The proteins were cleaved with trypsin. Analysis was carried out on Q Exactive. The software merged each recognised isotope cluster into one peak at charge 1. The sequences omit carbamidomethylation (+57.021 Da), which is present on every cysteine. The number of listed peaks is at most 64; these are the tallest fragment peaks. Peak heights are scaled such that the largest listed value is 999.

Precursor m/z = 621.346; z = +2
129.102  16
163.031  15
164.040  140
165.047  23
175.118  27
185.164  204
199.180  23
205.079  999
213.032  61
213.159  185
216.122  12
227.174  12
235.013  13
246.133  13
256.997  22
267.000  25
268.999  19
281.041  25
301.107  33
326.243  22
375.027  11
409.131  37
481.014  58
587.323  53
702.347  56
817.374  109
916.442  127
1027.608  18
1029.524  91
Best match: VLIVDDQNGIR
Probability: 99%
Modifications: none | Molecular formula: C53H92N16O18 | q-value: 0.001 | Stretches of unproven order: V1-L2, Q7-I10
Fragment ions: y1 175.118 | a2 185.164 | b2 213.159 | b3 326.243 | y5 587.323 | y6 702.347 | y7 817.374 | y8 916.442 | y9 1029.524